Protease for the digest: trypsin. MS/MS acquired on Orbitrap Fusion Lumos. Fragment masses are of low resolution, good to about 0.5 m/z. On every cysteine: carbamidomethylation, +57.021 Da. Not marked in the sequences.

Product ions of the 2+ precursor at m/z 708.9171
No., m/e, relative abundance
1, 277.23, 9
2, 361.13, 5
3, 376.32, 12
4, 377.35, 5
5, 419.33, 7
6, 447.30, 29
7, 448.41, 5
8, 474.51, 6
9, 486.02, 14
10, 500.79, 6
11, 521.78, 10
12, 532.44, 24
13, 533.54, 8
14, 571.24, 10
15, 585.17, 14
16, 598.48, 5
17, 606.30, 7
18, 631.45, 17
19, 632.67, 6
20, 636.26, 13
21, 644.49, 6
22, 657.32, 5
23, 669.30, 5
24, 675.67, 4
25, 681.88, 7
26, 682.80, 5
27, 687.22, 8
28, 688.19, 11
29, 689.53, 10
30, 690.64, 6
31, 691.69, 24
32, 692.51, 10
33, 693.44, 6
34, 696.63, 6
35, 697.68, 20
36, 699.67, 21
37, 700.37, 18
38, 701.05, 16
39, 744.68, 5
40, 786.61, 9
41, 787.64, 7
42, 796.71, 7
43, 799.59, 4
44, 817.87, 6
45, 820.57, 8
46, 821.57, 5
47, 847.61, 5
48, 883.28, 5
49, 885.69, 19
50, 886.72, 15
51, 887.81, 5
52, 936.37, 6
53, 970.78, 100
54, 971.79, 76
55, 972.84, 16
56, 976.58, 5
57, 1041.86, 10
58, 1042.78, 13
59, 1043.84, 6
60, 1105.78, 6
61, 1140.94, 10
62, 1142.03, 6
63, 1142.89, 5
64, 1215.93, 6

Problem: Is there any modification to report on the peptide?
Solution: No modifications to list.

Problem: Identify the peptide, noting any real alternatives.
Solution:
  LYVAPELVPLFR (high)

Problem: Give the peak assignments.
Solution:
  532.44 y4
  631.45 y5
  744.68 y6
  970.78 y8
  486.02 y8²⁺
  1041.86 y9
  521.78 y9²⁺
  1140.94 y10
  571.24 y10²⁺
  277.23 b2
  376.32 b3
  447.30 b4
  786.61 b7
  885.69 b8
  419.33 a4
  700.37 prec-H2O²⁺
  448.41 b4 13C
  533.54 y4 13C
  971.79 y8 13C
  1142.03 y10 13C

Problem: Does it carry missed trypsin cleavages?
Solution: There are none.

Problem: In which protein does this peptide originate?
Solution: pyridoxal kinase (SELMODRAFT_171617, D8RHX0), residues 126 to 137; it is shared, with other genes numbering 1.